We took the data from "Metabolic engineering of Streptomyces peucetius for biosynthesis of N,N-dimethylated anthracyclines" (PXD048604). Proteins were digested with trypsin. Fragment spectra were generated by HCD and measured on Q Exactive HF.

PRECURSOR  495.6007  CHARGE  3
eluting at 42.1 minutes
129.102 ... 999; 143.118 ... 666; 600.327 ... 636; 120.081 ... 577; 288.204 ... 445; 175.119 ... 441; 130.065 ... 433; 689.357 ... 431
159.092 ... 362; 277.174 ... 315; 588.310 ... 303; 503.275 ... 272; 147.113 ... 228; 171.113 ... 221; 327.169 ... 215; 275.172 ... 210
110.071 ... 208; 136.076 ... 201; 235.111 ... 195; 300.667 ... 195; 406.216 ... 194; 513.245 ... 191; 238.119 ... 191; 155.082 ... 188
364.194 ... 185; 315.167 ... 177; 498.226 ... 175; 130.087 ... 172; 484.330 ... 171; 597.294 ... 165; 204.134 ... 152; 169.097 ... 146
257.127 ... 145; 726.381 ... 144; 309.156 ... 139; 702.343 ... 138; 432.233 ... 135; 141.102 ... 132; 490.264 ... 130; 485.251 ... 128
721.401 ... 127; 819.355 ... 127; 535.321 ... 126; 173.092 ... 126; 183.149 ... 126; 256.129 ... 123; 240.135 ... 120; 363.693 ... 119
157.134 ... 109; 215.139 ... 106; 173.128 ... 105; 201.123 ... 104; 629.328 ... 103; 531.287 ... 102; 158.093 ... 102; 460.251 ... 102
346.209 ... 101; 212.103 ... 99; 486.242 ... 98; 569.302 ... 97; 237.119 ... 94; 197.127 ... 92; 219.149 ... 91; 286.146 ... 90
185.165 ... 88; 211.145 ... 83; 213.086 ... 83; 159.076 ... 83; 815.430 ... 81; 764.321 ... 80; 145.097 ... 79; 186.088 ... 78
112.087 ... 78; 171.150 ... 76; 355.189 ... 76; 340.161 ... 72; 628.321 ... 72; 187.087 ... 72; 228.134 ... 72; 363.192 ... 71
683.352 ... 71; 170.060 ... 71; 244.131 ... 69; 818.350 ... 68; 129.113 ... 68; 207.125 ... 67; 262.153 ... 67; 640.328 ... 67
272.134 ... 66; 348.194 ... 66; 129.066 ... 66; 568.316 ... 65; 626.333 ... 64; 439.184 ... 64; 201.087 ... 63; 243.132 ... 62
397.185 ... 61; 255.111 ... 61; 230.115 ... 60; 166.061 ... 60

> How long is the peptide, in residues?
16 residues in total.

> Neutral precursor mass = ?
The value is 1483.780 Da, the product of (m/z − 1.00728) and 3.

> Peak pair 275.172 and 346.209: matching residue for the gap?
A residue mass of 71.037, that of alanine (A), matches the observed gap of 71.037.

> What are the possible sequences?
VAPGTAWITGANAAGK
P(correct): 99%

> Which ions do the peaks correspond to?
147.113: y1
204.134: y2
275.172: y3
346.209: y4
460.251: y5
531.287: y6
588.310: y7
689.357: y8
171.113: b2
683.352: b7
129.102: y1-H2O
130.087: y1-NH3
286.146: y7-NH3²⁺
143.118: a2
212.103: internal GTA-H2O
230.115: internal GTA
238.119: internal PGT-H2O
256.129: internal PGT
257.127: internal ANA
327.169: internal APGT
513.245: internal PGTAW
626.333: internal PGTAWI
159.092: Imm-W

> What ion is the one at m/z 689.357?
m/z 689.357 is y8: the last 8 residues (TGANAAGK), charge 1+.

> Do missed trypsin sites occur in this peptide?
Zero.

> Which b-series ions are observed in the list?
b2 and b7.

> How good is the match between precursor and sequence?
The error is +1.3 ppm relative to the theoretical m/z of 495.6001.